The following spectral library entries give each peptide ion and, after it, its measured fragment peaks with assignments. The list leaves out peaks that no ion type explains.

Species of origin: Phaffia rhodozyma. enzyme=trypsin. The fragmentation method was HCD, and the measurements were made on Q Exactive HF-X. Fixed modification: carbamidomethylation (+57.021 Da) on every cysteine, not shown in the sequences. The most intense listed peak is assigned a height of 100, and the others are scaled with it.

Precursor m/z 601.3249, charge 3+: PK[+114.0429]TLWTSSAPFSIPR
120.081 [4] = immonium F | 159.092 [15] = immonium W | 175.119 [4] = y1 | 217.133 [13] = internal PF-CO |
245.128 [6] = internal PF | 255.145 [8] = y2-NH3 | 272.172 [11] = y2 | 332.160 [5] = internal PFS |
340.197 [3] = b2 | 358.708 [36] = y6^2+ | 370.708 [7] = b5^2+ | 385.255 [4] = y3 |
412.226 [4] = b6-H2O^2+ | 421.231 [10] = b6^2+ | 441.245 [4] = b3 | 455.743 [3] = b7-H2O^2+ |
472.288 [22] = y4 | 554.329 [11] = b4 | 619.356 [20] = y5 | 716.409 [100] = y6 |
740.409 [21] = b5 | 787.445 [6] = y7 | 823.445 [4] = b6-H2O | 841.456 [6] = b6 |
874.470 [8] = y8 | 961.511 [7] = y9 | 997.509 [3] = b8-H2O | 1086.559 [3] = b9
Probability correct: 0.99

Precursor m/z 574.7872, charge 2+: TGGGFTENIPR
120.081 [51] = immonium F | 131.082 [24] = a2 | 159.076 [45] = b2 | 175.119 [23] = y1 |
198.087 [9] = b3-H2O | 216.098 [18] = b3 | 245.125 [6] = a4 | 249.124 [6] = internal FT |
255.109 [7] = b4-H2O | 255.145 [11] = y2-NH3 | 272.172 [82] = y2 | 273.119 [21] = b4 |
385.255 [12] = y3 | 392.192 [19] = a5 | 402.179 [8] = b5-H2O | 420.186 [8] = b5 |
458.236 [6] = y8-H2O^2+ | 499.299 [36] = y4 | 628.341 [41] = y5 | 729.389 [100] = y6 |
876.458 [26] = y7 | 933.477 [24] = y8 | 990.499 [39] = y9 | 1047.520 [19] = y10
Probability correct: 0.99

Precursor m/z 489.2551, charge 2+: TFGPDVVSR
120.081 [31] = immonium F | 175.119 [22] = y1 | 221.128 [100] = a2 | 249.123 [15] = b2 |
262.151 [7] = y2 | 306.144 [5] = b3 | 336.687 [14] = y6^2+ | 361.219 [13] = y3 |
460.289 [16] = y4 | 575.315 [11] = y5 | 672.367 [14] = y6 | 729.388 [86] = y7
Probability correct: 0.99